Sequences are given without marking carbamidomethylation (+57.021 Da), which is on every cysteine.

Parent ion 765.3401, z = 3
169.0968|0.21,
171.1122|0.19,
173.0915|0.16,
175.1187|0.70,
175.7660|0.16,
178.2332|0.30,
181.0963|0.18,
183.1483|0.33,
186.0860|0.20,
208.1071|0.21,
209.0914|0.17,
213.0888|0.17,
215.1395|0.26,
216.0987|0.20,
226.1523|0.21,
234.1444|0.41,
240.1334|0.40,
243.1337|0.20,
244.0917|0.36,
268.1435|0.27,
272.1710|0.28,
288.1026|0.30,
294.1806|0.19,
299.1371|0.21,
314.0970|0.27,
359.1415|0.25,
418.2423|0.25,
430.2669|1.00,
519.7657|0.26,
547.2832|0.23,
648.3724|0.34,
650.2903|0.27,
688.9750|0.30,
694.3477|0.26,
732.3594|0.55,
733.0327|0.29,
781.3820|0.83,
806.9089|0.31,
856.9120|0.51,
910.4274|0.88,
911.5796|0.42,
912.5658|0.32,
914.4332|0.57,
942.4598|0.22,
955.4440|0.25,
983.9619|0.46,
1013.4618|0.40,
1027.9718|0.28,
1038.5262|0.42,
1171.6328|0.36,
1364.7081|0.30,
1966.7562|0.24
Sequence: GLS(+79.97)EDTTEETLKESFEGSVR
Conf.: high
Next best: none
Mods: phosphorylation on S3
Formula: C92H149N24O42P
Calculated mass: 2292.9999 Da
Share of listed intensity explained: 34%
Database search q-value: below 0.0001
From protein: Nucleolin (Ncl, P09405)
Order taken from the database: G1-L2, S3-E4, T6-L11, G17-V19
Matched peaks: {"b2+": 171.1122, "y1+": 175.1187, "b3-H3PO4+": 240.1334, "y4+": 418.2423, "y9++": 519.7657, "y5+": 547.2832, "y6+": 694.3477, "y7+": 781.3820, "y15++": 856.9120, "y8+": 910.4274, "y16++": 914.4332, "y18-H3PO4++": 1013.4618, "y9+": 1038.5262}

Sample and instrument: In terms of species, the sample is from Mus musculus. Proteins were digested with trypsin. Setup: Orbitrap Fusion Lumos, HCD.